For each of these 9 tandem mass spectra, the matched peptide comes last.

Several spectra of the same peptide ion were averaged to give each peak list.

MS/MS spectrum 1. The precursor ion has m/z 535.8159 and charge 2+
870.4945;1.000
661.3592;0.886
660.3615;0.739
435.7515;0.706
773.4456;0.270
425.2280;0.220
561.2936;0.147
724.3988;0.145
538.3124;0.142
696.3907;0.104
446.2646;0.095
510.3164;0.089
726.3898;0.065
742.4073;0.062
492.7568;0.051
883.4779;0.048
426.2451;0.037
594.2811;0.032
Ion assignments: {"int PIVD": 425.2280, "y7^2": 435.7515, "y3": 446.2646, "b5": 510.3164, "int PIVDL": 538.3124, "y4": 561.2936, "y5": 660.3615, "int PIVDLW": 724.3988, "y6": 773.4456, "y7": 870.4945}
Peptide: TVPIVDLWK - secure
Modified residues: none

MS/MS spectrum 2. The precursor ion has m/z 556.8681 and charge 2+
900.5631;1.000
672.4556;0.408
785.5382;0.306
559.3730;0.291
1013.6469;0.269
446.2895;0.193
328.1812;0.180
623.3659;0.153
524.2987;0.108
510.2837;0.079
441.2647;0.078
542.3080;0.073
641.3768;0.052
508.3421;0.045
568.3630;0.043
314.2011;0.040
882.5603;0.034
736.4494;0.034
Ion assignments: {"int LIS": 314.2011, "b3": 328.1812, "b4": 441.2647, "y4": 446.2895, "y5": 559.3730, "y6": 672.4556, "b7-H2O": 736.4494, "y7": 785.5382, "y8-H2O": 882.5603, "y8": 900.5631, "y9": 1013.6469}
Peptide: VLDLLISVLK - secure
Modified residues: none

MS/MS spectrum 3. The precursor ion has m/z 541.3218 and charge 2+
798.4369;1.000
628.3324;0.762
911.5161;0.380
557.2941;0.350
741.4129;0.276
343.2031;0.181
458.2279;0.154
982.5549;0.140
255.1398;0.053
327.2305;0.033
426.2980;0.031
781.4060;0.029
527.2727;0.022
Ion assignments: {"y2-NH3": 255.1398, "y3": 343.2031, "y4": 458.2279, "y5": 557.2941, "y6": 628.3324, "y7": 741.4129, "y8-NH3": 781.4060, "y8": 798.4369, "y9": 911.5161, "y10": 982.5549}
Peptide: VALGLAVDAPR - secure
Modified residues: none

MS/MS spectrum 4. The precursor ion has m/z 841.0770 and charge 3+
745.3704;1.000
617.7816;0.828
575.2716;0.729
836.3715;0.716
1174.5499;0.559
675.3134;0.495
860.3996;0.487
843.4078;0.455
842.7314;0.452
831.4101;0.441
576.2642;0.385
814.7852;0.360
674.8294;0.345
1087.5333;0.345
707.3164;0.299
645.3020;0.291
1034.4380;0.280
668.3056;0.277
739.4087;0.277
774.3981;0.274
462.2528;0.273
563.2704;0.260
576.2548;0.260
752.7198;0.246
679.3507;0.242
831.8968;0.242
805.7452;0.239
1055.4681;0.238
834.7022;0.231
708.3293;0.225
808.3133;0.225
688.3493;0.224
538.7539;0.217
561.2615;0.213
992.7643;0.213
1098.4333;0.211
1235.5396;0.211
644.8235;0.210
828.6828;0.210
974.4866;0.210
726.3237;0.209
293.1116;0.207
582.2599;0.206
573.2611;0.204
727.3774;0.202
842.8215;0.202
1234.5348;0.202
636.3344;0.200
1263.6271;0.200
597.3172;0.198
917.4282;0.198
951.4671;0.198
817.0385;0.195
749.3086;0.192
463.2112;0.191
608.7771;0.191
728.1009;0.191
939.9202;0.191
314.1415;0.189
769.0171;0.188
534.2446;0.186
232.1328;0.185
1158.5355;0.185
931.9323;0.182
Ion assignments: {"y2": 232.1328, "b6-H2O": 561.2615, "y5": 575.2716, "y6": 688.3493, "b7": 707.3164, "b7 13C": 708.3293, "y7-H2O": 727.3774, "y7": 745.3704, "b8": 836.3715, "y16^2": 843.4078, "y8": 860.3996, "b9-H2O": 917.4282, "y10": 1087.5333, "y11": 1174.5499, "b12": 1234.5348, "b12 13C": 1235.5396}
Peptide: VTYGSAQEVNNAISNLDGIDLDGR - probable
Modified residues: none

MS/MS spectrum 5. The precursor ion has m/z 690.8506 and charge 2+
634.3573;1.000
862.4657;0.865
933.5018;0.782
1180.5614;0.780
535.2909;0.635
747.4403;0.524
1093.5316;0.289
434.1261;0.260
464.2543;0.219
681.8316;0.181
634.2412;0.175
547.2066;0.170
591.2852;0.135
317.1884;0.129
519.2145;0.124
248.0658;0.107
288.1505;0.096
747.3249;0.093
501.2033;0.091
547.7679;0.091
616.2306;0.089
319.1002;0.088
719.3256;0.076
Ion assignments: {"int SC[+57.0215]": 248.0658, "b3": 288.1505, "y3": 317.1884, "int SC[+57.0215]A": 319.1002, "int SC[+57.0215]AD": 434.1261, "y4": 464.2543, "b5-H2O": 501.2033, "b5": 519.2145, "y5": 535.2909, "b6-H2O": 616.2306, "b6": 634.2412, "y6": 634.3573, "precursor-H2O^2": 681.8316, "a7": 719.3256, "b7": 747.3249, "y7": 747.4403, "y8": 862.4657, "y9": 933.5018, "y10": 1093.5316, "y11": 1180.5614}
Peptide: TVSC[+57.0215]ADIVAFAAR - secure
Modified residues: carbamidomethylation on C4

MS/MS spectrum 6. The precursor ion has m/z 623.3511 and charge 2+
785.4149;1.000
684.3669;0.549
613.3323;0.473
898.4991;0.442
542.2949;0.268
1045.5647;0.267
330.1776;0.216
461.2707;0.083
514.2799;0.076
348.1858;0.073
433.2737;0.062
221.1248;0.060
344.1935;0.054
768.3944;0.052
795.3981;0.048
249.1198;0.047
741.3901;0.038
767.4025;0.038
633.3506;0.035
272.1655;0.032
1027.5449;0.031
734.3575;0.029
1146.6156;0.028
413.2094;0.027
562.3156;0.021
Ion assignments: {"int TF-CO": 221.1248, "int TF": 249.1198, "y2": 272.1655, "b3-H2O": 330.1776, "b3": 348.1858, "a4": 433.2737, "b4": 461.2707, "y10-H2O^2": 514.2799, "y5": 542.2949, "b5": 562.3156, "y6": 613.3323, "b6": 633.3506, "y7": 684.3669, "y8-H2O": 767.4025, "y8-NH3": 768.3944, "y8": 785.4149, "y9": 898.4991, "y10-H2O": 1027.5449, "y10": 1045.5647, "y11": 1146.6156}
Peptide: VTFLTAAGNVPR - secure
Modified residues: none

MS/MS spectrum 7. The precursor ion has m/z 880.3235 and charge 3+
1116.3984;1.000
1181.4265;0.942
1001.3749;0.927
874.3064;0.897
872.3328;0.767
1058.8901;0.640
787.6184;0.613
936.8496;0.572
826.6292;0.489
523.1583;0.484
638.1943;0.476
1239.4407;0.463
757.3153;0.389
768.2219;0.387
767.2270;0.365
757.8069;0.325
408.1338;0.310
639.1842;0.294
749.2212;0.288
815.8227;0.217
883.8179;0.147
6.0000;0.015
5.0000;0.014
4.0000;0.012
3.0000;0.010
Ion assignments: {"b3": 408.1338, "b4": 523.1583, "b5": 638.1943, "b6-H2O": 749.2212, "y13^2": 757.3153, "y13^2 13C": 757.8069, "b6": 767.2270, "y20^3": 787.6184, "y15^2": 872.3328, "precursor-H2O^3": 874.3064, "y16^2": 936.8496, "y17^2": 1001.3749, "y18^2": 1058.8901, "y19^2": 1116.3984}
Peptide: YDEDDEEDDDGEEWGHNEDVAR - probable
Modified residues: none

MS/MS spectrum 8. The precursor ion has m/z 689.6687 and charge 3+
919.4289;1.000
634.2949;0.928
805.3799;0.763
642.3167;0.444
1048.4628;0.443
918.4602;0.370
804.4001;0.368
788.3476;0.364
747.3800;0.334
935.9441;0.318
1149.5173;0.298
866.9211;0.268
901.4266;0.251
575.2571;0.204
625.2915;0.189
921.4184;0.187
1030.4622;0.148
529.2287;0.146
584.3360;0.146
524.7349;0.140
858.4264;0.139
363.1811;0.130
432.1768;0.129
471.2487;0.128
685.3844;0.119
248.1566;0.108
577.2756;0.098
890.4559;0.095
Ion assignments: {"y2": 248.1566, "y3": 363.1811, "b4": 432.1768, "int PPIY": 471.2487, "y10^2": 524.7349, "b5": 529.2287, "y11^2": 575.2571, "y5": 577.2756, "int PPIYI": 584.3360, "b6-NH3": 625.2915, "y6": 634.2949, "b6": 642.3167, "int PPIYIT": 685.3844, "y7": 747.3800, "b7-NH3": 788.3476, "y8": 804.4001, "b7": 805.3799, "y16^2": 866.9211, "a8": 890.4559, "b8-NH3": 901.4266, "b8": 918.4602, "y9": 919.4289, "y10-H2O": 1030.4622, "y10": 1048.4628, "y11": 1149.5173}
Peptide: YGNPPIYITEN[+0.9840]GIGDVDTK - secure
Modified residues: deamidation on N11

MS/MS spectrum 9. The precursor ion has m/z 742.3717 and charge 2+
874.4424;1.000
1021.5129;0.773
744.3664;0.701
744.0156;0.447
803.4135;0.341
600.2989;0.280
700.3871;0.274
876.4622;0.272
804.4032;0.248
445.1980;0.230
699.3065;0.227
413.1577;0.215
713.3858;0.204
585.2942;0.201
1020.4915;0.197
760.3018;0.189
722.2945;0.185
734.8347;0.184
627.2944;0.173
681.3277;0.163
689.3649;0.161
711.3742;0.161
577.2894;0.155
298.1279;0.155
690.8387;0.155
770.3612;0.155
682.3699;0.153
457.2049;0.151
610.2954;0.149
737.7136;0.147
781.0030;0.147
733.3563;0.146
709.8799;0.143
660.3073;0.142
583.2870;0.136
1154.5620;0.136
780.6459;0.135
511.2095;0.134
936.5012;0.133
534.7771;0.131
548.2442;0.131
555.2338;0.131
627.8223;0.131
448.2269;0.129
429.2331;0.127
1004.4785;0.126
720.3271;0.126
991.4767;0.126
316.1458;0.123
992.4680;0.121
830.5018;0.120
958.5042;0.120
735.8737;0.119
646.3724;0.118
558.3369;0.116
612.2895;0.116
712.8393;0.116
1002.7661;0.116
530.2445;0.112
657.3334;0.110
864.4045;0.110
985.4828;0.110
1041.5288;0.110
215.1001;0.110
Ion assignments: {"b2": 215.1001, "b3-H2O": 298.1279, "b3": 316.1458, "b4-H2O": 445.1980, "y3": 448.2269, "int DTFF": 511.2095, "b5": 610.2954, "b6": 681.3277, "y5": 689.3649, "precursor-H2O^2": 733.3563, "y6": 803.4135, "y6 13C": 804.4032, "y7": 874.4424, "y8-NH3": 1004.4785, "y8": 1021.5129}
Peptide: VDTFFANLQLC[+57.0215]R - secure
Modified residues: carbamidomethylation on C11

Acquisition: organism=Zea mays. Peptides were fragmented with CID.